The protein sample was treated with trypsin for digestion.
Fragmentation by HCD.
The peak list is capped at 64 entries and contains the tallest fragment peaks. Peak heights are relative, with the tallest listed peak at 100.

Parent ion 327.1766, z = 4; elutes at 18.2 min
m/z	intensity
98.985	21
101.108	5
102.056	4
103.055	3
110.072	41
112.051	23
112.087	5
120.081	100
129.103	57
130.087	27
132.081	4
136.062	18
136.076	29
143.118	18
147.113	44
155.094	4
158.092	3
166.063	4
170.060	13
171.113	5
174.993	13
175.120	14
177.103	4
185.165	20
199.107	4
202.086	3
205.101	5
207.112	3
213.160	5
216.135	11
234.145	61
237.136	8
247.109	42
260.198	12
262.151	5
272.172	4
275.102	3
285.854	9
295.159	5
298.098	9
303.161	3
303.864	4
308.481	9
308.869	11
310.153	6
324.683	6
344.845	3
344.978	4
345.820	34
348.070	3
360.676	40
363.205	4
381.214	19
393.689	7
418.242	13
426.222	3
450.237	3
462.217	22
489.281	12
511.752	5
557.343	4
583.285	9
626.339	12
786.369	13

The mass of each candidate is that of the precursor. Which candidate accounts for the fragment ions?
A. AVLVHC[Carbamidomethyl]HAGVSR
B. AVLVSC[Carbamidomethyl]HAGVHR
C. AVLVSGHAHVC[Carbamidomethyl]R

AVLVHC[Carbamidomethyl]HAGVSR, option A. Ion matches (b and y): 11 for A, 5 for B and 5 for C.

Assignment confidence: 0.99
What each peak is: 110.07 (imm H); 112.09 (imm R-NH3); 143.12 (a2); 158.09 (y1-NH3); 171.11 (b2); 175.12 (y1); 262.15 (y2); 308.48 (y8^3); 393.69 (y7^2); 418.24 (y4); 462.22 (y8^2); 489.28 (y5); 511.75 (y9^2); 626.34 (y6); 786.37 (y7)